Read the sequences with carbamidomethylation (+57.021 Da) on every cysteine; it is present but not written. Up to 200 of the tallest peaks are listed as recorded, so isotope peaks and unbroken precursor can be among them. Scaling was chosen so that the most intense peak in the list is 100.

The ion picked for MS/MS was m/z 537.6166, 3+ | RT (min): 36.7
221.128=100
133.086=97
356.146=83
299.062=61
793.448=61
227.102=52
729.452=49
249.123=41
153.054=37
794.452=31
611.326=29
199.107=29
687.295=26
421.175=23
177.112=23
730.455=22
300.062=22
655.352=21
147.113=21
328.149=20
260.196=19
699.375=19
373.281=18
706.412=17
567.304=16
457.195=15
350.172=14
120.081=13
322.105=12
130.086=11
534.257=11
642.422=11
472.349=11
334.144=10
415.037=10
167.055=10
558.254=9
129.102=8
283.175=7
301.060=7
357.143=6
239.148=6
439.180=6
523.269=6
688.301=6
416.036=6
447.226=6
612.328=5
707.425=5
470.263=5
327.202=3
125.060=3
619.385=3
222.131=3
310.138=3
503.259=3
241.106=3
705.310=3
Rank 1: TFTPEEISSM(ox)VLLK
Assignment confidence: 0.99
Mods: oxidation on M10
Formula: C72H119N15O24S
Calculated monoisotopic mass: 1609.8273 Da
Error: +0.4 ppm
Bond coverage: 11 of 13
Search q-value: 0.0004
Protein match: Heat shock 70 kDa protein (LMXM_28_2770, E9B099)
Residues the ladder does not order: T1-F2
Peak assignments:
120.08 → imm F
129.10 → y1-H2O
130.09 → y1-NH3
147.11 → y1
221.13 → a2
222.13 → a2 isotope
249.12 → b2
260.20 → y2
310.14 → internal TPE-H2O
322.11 → internal SSM(ox)
328.15 → internal TPE
334.14 → internal SM(ox)V
350.17 → b3
356.15 → internal PEE
373.28 → y3
421.18 → internal SSM(ox)V
447.23 → b4
457.20 → internal TPEE
472.35 → y4
558.25 → b5-H2O
619.39 → y5
642.42 → y6-CH4SO
687.30 → b6-H2O
688.30 → b6-H2O isotope
705.31 → b6
706.41 → y6
729.45 → y7-CH4SO
730.46 → y7-CH4SO isotope
793.45 → y7
794.45 → y7 isotope

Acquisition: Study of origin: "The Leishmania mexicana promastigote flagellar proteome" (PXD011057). Source organism: Leishmania mexicana MHOM/GT/2001/U1103. Sample conditions: run type: fraction series; time: promastigote stage; material: deflagellated cell bodies; extract: detergent-soluble (1% octylglucoside supernatant); fraction: gel slice 3. Proteins were subjected to digestion with trypsin. The mass spectrometer was Q Exactive.